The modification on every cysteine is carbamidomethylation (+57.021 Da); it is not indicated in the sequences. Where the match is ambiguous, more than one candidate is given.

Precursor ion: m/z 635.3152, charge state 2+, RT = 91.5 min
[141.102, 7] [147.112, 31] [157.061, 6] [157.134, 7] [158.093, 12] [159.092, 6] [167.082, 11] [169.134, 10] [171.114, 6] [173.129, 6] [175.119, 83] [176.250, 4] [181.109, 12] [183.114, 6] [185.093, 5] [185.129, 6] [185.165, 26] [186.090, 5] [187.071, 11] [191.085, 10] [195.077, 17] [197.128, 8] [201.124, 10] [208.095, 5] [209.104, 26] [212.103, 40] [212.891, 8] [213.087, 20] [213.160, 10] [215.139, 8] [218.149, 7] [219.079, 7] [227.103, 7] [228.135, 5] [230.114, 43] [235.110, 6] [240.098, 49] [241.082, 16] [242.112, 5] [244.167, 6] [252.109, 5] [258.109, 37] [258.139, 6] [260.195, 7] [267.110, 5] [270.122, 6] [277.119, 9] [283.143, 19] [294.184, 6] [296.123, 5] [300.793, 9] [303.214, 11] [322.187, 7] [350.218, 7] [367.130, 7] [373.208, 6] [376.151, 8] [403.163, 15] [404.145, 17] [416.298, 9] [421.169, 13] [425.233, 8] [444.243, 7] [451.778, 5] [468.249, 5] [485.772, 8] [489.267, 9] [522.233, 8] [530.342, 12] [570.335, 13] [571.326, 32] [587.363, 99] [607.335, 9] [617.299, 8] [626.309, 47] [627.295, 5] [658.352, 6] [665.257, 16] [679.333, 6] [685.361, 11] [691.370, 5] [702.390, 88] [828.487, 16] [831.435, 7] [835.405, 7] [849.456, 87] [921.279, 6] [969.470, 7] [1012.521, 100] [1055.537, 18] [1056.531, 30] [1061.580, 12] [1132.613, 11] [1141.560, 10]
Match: QEYFDGNLKR
Conf.: 0.99
Intensity explained: 54%
Bonds covered: 9 of 9
Stretches of unproven order: none
Explained peaks: 158.093 (y1-NH3), 175.119 (y1), 228.135 (int(NL)), 230.114 (a2), 240.098 (b2-H2O), 241.082 (b2-NH3), 258.109 (b2), 294.184 (y5(2+)), 303.214 (y2), 403.163 (b3-H2O), 404.145 (b3-NH3), 416.298 (y3), 421.169 (b3), 425.233 (y7(2+)), 530.342 (y4), 570.335 (y5-NH3), 587.363 (y5), 626.309 (parent-H2O(2+)), 665.257 (b5-H2O), 685.361 (y6-NH3), 702.390 (y6), 849.456 (y7), 1012.521 (y8), 1141.560 (y9)

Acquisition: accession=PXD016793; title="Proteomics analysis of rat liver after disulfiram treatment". The specimen is from Rattus norvegicus. Experimental condition: strain: Sprague-Dawley; material: liver; treatment: none (standard diet alone); dose: 0 mg/kg body weight; medium: standard diet; time: 12 weeks. Digestion was done with trypsin. Measured on Q Exactive (HCD).